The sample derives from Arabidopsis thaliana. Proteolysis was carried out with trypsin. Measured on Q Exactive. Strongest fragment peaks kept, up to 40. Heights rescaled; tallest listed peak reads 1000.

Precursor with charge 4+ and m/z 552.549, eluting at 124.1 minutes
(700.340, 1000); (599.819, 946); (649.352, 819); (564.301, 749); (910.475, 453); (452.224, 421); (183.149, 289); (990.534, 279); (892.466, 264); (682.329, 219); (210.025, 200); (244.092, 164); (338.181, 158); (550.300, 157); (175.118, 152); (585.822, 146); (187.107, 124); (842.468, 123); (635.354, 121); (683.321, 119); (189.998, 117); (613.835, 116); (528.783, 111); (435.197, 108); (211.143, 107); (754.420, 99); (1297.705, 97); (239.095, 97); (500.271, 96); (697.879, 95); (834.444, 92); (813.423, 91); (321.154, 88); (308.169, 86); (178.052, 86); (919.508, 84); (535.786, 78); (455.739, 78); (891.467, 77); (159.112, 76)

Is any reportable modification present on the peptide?
No modifications to list.

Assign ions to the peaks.
700.34 (y5+); 599.82 (b12++); 649.35 (b13++); 564.30 (b11++); 910.48 (y7+); 452.22 (y3+); 183.15 (internal-PI-CO); 990.53 (b10+); 892.47 (y7-H2O+); 682.33 (y5-H2O+); 244.09 (b3+); 338.18 (y2+); 175.12 (y1+); 435.20 (y3-NH3+); 211.14 (internal-PI); 754.42 (b15++); 1297.71 (b13+); 697.88 (b14++); 834.44 (b8+); 813.42 (y6+); 321.15 (y2-NH3+); 308.17 (internal-VHA); 455.74 (y7++); 891.47 (b9+)

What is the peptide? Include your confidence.
AGDLVHQIGVHAVPIFTNYR (0.99)